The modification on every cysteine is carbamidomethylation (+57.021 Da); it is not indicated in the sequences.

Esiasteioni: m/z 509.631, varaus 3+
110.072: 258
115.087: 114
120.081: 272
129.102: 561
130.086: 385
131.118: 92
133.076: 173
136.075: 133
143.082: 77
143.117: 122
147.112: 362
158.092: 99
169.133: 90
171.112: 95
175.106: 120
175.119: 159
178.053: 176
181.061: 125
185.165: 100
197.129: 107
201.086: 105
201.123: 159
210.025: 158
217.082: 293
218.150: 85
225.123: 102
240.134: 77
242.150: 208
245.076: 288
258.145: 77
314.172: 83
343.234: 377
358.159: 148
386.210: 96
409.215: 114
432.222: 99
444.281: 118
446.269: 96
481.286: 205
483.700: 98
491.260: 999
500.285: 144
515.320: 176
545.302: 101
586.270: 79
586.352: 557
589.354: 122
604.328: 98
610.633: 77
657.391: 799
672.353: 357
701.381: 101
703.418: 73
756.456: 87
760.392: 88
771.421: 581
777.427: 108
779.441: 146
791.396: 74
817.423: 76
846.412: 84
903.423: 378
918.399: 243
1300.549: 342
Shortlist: {"TKELAEVVAAATPVK": "secure"}
Modifications: none
Elemental formula: C68H119N17O22
Calculated monoisotopic mass: 1525.8716 Da
Share of listed intensity explained: 38%
Backbone bonds with an ion: 8 of 14
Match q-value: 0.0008
Measured neutral mass: 1525.871 Da
Marked peaks:
| m/z | ion |
|---|---|
| 129.102 | y1-H2O+ |
| 130.086 | y1-NH3+ |
| 147.112 | y1+ |
| 242.150 | internal VAA |
| 314.172 | internal ELA |
| 343.234 | y3+ |
| 386.210 | b7++ |
| 444.281 | y4+ |
| 515.320 | y5+ |
| 586.352 | y6+ |
| 657.391 | y7+ |
| 672.353 | b6+ |
| 756.456 | y8+ |
| 771.421 | b7+ |

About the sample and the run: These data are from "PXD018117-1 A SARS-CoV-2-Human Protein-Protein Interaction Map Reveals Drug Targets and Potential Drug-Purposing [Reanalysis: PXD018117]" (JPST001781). Enzyme: trypsin. Acquisition was done on Q Exactive Plus.